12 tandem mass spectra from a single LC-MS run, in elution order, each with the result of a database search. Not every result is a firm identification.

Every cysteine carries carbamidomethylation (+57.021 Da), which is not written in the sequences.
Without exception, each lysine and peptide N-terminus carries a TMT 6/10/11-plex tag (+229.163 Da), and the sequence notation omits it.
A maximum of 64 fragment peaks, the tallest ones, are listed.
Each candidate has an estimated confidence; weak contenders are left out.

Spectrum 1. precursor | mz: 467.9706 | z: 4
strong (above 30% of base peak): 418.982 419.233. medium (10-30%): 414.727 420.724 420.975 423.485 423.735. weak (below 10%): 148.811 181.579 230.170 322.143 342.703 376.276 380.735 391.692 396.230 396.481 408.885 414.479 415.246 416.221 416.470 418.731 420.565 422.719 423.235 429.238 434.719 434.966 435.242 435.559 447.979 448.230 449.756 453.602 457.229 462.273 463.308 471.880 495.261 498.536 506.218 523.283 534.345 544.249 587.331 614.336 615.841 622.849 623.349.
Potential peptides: {"RS[Phospho]QTCS[Phospho]NNRK": "about even, 55%", "RSQT[Phospho]CS[Phospho]NNRK": "less likely, 35%"}
The doubt is over which residue is modified.
Interpreted peaks (top candidate):
* 230.170 = whole tag
* 342.703 = b4-H3PO4^2
* 376.276 = y1
* 380.735 = y4^2
* 391.692 = b4^2
* 415.246 = y5-H3PO4^2
* 422.719 = b5-H3PO4^2
* 495.261 = y6-H3PO4^2
* 498.536 = b9^3
* 506.218 = b6-H3PO4^2
* 544.249 = y6^2

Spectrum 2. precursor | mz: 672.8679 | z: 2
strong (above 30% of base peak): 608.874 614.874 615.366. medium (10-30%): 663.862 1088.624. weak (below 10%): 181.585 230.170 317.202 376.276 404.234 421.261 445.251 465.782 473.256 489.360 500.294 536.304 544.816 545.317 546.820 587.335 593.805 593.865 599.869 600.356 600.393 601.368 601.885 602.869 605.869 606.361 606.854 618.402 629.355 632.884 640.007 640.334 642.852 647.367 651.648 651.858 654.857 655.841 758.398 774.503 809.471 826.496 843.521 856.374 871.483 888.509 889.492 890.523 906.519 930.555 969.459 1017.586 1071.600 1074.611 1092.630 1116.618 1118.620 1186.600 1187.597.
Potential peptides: {"SSS[Phospho]RELK": "highly likely, 90%"}
Share of listed intensity explained: 15%
Interpreted peaks:
* 230.170 = whole tag
* 317.202 = b1
* 376.276 = y1
* 404.234 = b2
* 465.782 = y6-H3PO4^2
* 473.256 = b3-H3PO4
* 489.360 = y2
* 600.393 = y3-H2O
* 618.402 = y3
* 629.355 = b4-H3PO4
* 663.862 = precursor-H2O^2
* 758.398 = b5-H3PO4
* 774.503 = y4
* 843.521 = y5-H3PO4
* 856.374 = b5
* 871.483 = b6-H3PO4
* 930.555 = y6-H3PO4
* 969.459 = b6

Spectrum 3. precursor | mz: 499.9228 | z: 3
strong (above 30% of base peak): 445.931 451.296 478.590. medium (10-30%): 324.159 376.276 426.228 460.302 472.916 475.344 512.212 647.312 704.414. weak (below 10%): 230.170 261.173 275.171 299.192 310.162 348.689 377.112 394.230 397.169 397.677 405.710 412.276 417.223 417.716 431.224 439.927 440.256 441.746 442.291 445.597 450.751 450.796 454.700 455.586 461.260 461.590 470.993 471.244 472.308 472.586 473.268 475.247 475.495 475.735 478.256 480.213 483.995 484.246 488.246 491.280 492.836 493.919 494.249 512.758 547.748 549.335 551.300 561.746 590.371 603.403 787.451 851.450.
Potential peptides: {"S[Phospho]IHM[Oxidation]NDVK": "almost certain, 99%"}
Share of listed intensity explained: 57%
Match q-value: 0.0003
Interpreted peaks:
* 230.170 = whole tag
* 275.171 = b3-H3PO4^2
* 324.159 = b3^2
* 348.689 = b4-H3PO4^2
* 376.276 = y1
* 377.112 = internal-M[Oxidation]ND
* 394.230 = y5-CH4SO^2
* 397.169 = b1
* 397.677 = b4^2
* 405.710 = b5-H3PO4^2
* 412.276 = b2-H3PO4
* 417.223 = y5-H2O^2
* 417.716 = y5-NH3^2
* 426.228 = y5^2
* 454.700 = b5^2
* 475.344 = y2
* 478.590 = precursor-CH4SO^3
* 493.919 = precursor-H2O^3
* 494.249 = precursor-NH3^3
* 512.212 = b6^2
* 512.758 = b7-H3PO4^2
* 549.335 = b3-H3PO4
* 551.300 = y7^2
* 561.746 = b7^2
* 590.371 = y3
* 647.312 = b3
* 704.414 = y4
* 787.451 = y5-CH4SO
* 851.450 = y5

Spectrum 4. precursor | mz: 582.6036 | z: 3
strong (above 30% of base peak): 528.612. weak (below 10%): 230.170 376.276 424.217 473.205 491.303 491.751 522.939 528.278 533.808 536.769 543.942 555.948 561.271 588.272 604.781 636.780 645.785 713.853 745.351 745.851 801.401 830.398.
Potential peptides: {"YNS[Phospho]RDYM[Oxidation]DK": "highly likely, 90%"}
Share of listed intensity explained: 17%
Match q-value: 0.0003
Interpreted peaks:
* 230.170 = whole tag
* 376.276 = y1
* 424.217 = b5-H3PO4^2
* 473.205 = b5^2
* 491.303 = y2
* 536.769 = y6^2
* 561.271 = precursor-CH4SO^3
* 636.780 = b8-H3PO4^2
* 801.401 = y4

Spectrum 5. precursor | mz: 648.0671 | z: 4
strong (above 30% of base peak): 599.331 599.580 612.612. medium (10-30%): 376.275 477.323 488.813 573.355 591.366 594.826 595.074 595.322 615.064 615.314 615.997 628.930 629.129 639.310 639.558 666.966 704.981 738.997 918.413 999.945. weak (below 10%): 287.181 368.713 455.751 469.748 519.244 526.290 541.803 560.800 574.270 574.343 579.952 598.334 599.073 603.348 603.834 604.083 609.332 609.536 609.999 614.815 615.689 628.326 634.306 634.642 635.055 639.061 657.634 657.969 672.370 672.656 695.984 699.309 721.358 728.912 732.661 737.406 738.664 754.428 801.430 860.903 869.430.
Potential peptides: {"NHEKDS[Phospho]VENEDYNTK": "highly likely, 90%"}
Share of listed intensity explained: 32%
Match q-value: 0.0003
Interpreted peaks:
* 287.181 = y3-H2O^2
* 368.713 = y4-H2O^2
* 376.275 = y1
* 477.323 = y2
* 541.803 = b5^2
* 573.355 = y3-H2O
* 574.270 = b10^3
* 574.343 = y3-NH3
* 591.366 = y3
* 612.612 = b11^3
* 666.966 = b12^3
* 704.981 = b13^3
* 737.406 = y4-NH3
* 738.664 = b14^3
* 738.997 = b14^3 isotope
* 754.428 = y4
* 860.903 = b10^2
* 869.430 = b11-H3PO4^2
* 918.413 = b11^2
* 999.945 = b12^2

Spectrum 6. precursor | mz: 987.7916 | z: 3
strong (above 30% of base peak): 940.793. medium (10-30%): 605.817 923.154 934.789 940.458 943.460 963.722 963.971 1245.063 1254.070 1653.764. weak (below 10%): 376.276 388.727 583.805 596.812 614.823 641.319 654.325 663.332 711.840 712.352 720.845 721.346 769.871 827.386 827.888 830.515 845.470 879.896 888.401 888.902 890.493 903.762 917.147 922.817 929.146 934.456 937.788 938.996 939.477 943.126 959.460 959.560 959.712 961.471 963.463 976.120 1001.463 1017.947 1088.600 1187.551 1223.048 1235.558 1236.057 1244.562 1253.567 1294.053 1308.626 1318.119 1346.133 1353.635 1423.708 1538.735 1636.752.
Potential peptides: {"KNEEEGYDDDTYTS[Phospho]ERDK": "highly likely, 85%", "KNEEEGYDDDTYT[Phospho]SERDK": "less likely, 5%", "KNEEEGYDDDT[Phospho]YTSERDK": "less likely, 5%"}
The doubt is over which residue is modified.
Share of listed intensity explained: 33%
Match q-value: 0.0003
Interpreted peaks (top candidate):
* 376.276 = y1
* 388.727 = y4^2
* 605.817 = y8-H3PO4^2
* 663.332 = y9-H3PO4^2
* 712.352 = b8^2
* 720.845 = y10-H3PO4^2
* 721.346 = y10-H3PO4^2 isotope
* 769.871 = b9^2
* 827.386 = b10^2
* 827.888 = b10^2 isotope
* 830.515 = b3
* 845.470 = y5-H3PO4
* 888.401 = y13-H3PO4^2
* 888.902 = y13-H3PO4^2 isotope
* 943.460 = y5
* 959.460 = b12^2
* 959.560 = b4
* 1001.463 = b13-NH3^2
* 1088.600 = b5
* 1236.057 = b16^2
* 1244.562 = b17-H3PO4^2
* 1308.626 = y8
* 1423.708 = b8
* 1538.735 = b9
* 1636.752 = b10-NH3
* 1653.764 = b10

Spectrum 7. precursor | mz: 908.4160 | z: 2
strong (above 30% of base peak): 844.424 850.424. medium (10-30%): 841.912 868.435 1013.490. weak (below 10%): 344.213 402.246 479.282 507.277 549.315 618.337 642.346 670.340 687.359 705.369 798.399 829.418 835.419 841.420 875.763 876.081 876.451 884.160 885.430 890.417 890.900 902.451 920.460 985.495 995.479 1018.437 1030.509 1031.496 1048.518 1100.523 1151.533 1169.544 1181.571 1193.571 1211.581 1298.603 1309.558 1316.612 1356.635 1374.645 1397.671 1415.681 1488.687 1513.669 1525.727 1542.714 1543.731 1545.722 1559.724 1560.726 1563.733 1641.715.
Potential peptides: {"NYYQSQSS[Phospho]FVQR": "almost certain, 98%"}
Share of listed intensity explained: 25%
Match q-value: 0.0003
Interpreted peaks:
* 344.213 = b1
* 402.246 = y3
* 479.282 = a2
* 507.277 = b2
* 549.315 = y4
* 618.337 = y5-H3PO4
* 642.346 = a3
* 670.340 = b3
* 705.369 = y6-H3PO4
* 798.399 = b4
* 885.430 = b5
* 920.460 = y8-H3PO4
* 985.495 = a6
* 995.479 = b6-H2O
* 1013.490 = b6
* 1018.437 = y8
* 1048.518 = y9-H3PO4
* 1100.523 = b7
* 1169.544 = b8-H3PO4
* 1211.581 = y10-H3PO4
* 1309.558 = y10
* 1316.612 = b9-H3PO4
* 1374.645 = y11-H3PO4
* 1415.681 = b10-H3PO4
* 1513.669 = b10
* 1543.731 = b11-H3PO4
* 1641.715 = b11

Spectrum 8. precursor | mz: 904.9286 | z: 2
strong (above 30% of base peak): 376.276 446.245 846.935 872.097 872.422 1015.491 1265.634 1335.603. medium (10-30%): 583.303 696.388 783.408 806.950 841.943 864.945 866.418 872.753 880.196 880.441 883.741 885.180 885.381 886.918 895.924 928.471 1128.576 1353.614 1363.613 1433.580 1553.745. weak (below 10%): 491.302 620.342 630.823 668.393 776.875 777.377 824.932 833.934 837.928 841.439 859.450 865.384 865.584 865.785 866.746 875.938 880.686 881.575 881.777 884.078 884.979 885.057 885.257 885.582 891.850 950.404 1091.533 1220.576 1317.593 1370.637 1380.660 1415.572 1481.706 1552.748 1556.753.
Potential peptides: {"TDHLYS[Phospho]YEDK": "almost certain, 99%"}
Share of listed intensity explained: 43%
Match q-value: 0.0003
Interpreted peaks:
* 376.276 = y1
* 446.245 = b2
* 491.302 = y2
* 583.303 = b3
* 620.342 = y3
* 668.393 = a4
* 696.388 = b4
* 783.408 = y4
* 841.439 = b5-H2O
* 859.450 = b5
* 895.924 = precursor-H2O^2
* 928.471 = b6-H3PO4
* 950.404 = y5
* 1015.491 = y6-H3PO4
* 1091.533 = b7-H3PO4
* 1128.576 = y7-H3PO4
* 1220.576 = b8-H3PO4
* 1265.634 = y8-H3PO4
* 1335.603 = b9-H3PO4
* 1363.613 = y8
* 1380.660 = y9-H3PO4
* 1415.572 = b9-H2O
* 1433.580 = b9

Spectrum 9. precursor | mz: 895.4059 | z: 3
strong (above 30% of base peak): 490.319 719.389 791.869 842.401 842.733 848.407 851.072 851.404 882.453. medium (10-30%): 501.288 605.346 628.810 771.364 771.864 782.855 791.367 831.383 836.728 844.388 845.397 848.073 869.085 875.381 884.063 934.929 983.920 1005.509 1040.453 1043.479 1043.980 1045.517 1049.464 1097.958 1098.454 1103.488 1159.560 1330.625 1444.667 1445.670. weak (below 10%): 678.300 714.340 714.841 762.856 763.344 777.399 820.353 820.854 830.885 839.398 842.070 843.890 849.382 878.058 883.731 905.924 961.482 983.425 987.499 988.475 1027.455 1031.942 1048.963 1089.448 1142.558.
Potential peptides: {"TTS[Phospho]FELDHNGNNYYNDNK": "more likely than not, 65%", "T[Phospho]TSFELDHNGNNYYNDNK": "less likely, 20%", "TT[Phospho]SFELDHNGNNYYNDNK": "less likely, 15%"}
The doubt is over which residue is modified.
Interpreted peaks (top candidate):
* 490.319 = y2
* 501.288 = b3-H3PO4
* 605.346 = y3
* 628.810 = b9-H3PO4^2
* 714.340 = b11-H3PO4^2
* 714.841 = b11-H3PO4^2 isotope
* 719.389 = y4
* 771.364 = b12-H3PO4^2
* 771.864 = b12-H3PO4^2 isotope
* 777.399 = b5-H3PO4
* 782.855 = y11-NH3^2
* 791.367 = y11^2
* 791.869 = y11^2 isotope
* 820.353 = b12^2
* 820.854 = b12^2 isotope
* 875.381 = b5
* 882.453 = y5
* 983.425 = b14^2
* 983.920 = b14^2 isotope
* 1005.509 = b7-H3PO4
* 1043.479 = y15^2
* 1043.980 = y15^2 isotope
* 1045.517 = y6
* 1048.963 = b16-H3PO4^2
* 1049.464 = b16-H3PO4^2 isotope
* 1089.448 = b16-NH3^2
* 1097.958 = b16^2
* 1098.454 = b16^2 isotope
* 1103.488 = b7
* 1159.560 = y7
* 1330.625 = y9
* 1444.667 = y10
* 1445.670 = y10 isotope

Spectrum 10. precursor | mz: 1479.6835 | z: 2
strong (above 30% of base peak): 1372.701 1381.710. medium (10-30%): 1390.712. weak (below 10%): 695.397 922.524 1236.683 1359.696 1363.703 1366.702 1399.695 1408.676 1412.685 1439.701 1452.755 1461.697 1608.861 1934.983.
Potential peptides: {"AS[Phospho]TEEVS[Phospho]QERSENSIQVSMTK": "about even, 60%", "AST[Phospho]EEVS[Phospho]QERSENSIQVSMTK": "less likely, 20%", "AS[Phospho]T[Phospho]EEVSQERSENSIQVSMTK": "less likely, 10%"}
The doubt is over which residue is modified.
Interpreted peaks (top candidate):
* 695.397 = y4
* 922.524 = y6
* 1236.683 = y9
* 1452.755 = y11
* 1608.861 = y12
* 1934.983 = y15-H3PO4

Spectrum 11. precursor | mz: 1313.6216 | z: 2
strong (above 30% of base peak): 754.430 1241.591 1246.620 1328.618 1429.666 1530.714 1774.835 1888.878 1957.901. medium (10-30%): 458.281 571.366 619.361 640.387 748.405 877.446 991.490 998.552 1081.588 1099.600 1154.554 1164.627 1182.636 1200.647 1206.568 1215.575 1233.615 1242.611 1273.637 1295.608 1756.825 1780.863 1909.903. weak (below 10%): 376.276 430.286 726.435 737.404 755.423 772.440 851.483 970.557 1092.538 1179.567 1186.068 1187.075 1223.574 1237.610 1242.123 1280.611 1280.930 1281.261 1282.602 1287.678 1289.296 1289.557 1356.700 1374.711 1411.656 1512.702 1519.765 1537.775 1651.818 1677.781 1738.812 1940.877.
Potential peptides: {"DILS[Phospho]NPFTTSSYNEENEK": "almost certain, 99%"}
Share of listed intensity explained: 71%
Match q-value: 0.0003
Interpreted peaks:
* 376.276 = y1
* 430.286 = a2
* 458.281 = b2
* 571.366 = b3
* 619.361 = y3
* 640.387 = b4-H3PO4
* 748.405 = y4
* 754.430 = b5-H3PO4
* 851.483 = b6-H3PO4
* 877.446 = y5
* 991.490 = y6
* 998.552 = b7-H3PO4
* 1092.538 = y17-H3PO4^2
* 1099.600 = b8-H3PO4
* 1154.554 = y7
* 1179.567 = b8-H2O
* 1200.647 = b9-H3PO4
* 1223.574 = y8-H2O
* 1241.591 = y8
* 1280.611 = b9-H2O
* 1287.678 = b10-H3PO4
* 1328.618 = y9
* 1374.711 = b11-H3PO4
* 1411.656 = y10-H2O
* 1429.666 = y10
* 1512.702 = y11-H2O
* 1530.714 = y11
* 1537.775 = b12-H3PO4
* 1651.818 = b13-H3PO4
* 1677.781 = y12
* 1756.825 = y13-H2O
* 1774.835 = y13
* 1780.863 = b14-H3PO4
* 1888.878 = y14
* 1909.903 = b15-H3PO4
* 1957.901 = y15-H3PO4

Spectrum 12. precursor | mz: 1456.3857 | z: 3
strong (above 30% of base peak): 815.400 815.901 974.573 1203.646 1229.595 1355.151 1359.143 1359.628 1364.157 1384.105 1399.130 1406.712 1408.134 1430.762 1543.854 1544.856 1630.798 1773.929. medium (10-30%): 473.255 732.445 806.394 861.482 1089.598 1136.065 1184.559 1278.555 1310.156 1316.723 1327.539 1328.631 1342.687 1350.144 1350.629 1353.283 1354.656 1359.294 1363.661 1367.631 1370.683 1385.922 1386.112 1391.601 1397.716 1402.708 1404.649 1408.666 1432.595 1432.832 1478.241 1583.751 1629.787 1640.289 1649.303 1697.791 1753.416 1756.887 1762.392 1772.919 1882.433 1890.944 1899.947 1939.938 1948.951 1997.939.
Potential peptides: {"QDEEIRNDIATDSS[Phospho]TVNGININDININDIEENIK": "about even, 50%", "QDEEIRNDIATDS[Phospho]STVNGININDININDIEENIK": "less likely, 20%", "QDEEIRNDIATDSST[Phospho]VNGININDININDIEENIK": "less likely, 20%"}
The doubt is over which residue is modified.
Interpreted peaks (top candidate):
* 473.255 = b2
* 732.445 = y4
* 806.394 = b12-H2O^2
* 815.400 = b12^2
* 815.901 = b12^2 isotope
* 861.482 = y5
* 974.573 = y6
* 1089.598 = y7
* 1184.559 = b19^2
* 1203.646 = y8
* 1229.595 = b8
* 1316.723 = y9
* 1342.687 = b9
* 1363.661 = b23-H3PO4^2
* 1364.157 = b23-H3PO4^2 isotope
* 1430.762 = y10
* 1543.854 = y11
* 1544.856 = y11 isotope
* 1629.787 = b12
* 1630.798 = b12 isotope
* 1772.919 = y13
* 1773.929 = y13 isotope

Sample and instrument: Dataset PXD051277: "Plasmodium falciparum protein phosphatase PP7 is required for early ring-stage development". In terms of species, the sample is from Plasmodium falciparum 3D7. Sample details: strain: 3D7 DiCre PP7-HA:loxP; material: schizonts (saponin-lysed parasite pellet); medium: RPMI 1640 with Albumax II in human erythrocytes; extract: SMOAC phosphopeptide enrichment, basic reversed-phase fractionation; tmt channels: vehicle (DMSO) vs rapamycin-induced PP7 disruption, 5 each; fraction: fraction 4. The sample was digested using trypsin. Acquisition: CID on Orbitrap Eclipse.